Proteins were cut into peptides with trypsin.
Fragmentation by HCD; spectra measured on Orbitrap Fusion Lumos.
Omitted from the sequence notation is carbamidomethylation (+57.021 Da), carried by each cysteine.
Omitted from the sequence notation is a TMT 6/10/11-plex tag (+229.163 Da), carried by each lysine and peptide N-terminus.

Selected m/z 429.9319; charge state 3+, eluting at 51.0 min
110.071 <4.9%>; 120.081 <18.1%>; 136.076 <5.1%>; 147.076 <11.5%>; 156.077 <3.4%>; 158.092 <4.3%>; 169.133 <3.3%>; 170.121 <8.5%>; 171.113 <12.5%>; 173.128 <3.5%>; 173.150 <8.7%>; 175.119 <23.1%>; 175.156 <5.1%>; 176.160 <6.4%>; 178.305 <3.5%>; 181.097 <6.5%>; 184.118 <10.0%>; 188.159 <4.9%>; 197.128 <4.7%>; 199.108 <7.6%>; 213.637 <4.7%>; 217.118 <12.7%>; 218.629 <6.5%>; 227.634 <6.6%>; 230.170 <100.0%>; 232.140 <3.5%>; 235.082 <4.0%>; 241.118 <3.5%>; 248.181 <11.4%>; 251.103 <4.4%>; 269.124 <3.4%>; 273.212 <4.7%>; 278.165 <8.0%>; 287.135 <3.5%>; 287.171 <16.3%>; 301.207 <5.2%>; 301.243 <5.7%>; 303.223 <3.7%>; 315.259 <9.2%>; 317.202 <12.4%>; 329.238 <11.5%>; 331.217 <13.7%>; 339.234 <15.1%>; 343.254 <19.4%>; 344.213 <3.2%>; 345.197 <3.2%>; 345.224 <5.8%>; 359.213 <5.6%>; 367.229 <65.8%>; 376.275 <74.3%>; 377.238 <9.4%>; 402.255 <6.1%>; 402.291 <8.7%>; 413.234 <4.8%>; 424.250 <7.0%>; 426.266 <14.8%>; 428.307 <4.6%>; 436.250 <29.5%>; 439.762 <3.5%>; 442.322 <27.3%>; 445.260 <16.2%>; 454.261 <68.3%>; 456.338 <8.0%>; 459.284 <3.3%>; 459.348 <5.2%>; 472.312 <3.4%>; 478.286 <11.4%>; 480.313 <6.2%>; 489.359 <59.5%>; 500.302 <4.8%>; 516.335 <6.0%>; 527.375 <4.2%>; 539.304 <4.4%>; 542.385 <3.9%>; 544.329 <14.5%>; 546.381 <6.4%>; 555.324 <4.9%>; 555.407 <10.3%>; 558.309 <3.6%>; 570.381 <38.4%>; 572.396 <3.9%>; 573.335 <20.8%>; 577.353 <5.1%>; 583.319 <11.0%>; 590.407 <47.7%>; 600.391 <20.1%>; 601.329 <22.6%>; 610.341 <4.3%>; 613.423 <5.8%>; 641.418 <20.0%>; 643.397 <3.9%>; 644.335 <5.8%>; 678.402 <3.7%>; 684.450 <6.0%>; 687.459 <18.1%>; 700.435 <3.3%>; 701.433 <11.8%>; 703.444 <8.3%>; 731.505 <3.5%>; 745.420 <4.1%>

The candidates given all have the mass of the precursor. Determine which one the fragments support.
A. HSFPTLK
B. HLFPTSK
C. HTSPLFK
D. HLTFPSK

HSFPTLK, choice A.

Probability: 0.98
Matched peaks:
m/z 376.275: y1
m/z 489.359: y2
m/z 590.407: y3
m/z 687.459: y4
m/z 367.229: b1
m/z 184.118: b1++
m/z 454.261: b2
m/z 227.634: b2++
m/z 601.329: b3
m/z 572.396: y3-H2O
m/z 436.250: b2-H2O
m/z 218.629: b2-H2O++
m/z 583.319: b3-H2O
m/z 339.234: a1
m/z 426.266: a2
m/z 573.335: a3
m/z 171.113: internal PT-CO
m/z 181.097: internal PT-H2O
m/z 199.108: internal PT
m/z 110.071: imm H
m/z 120.081: imm F
m/z 230.170: cleaved tag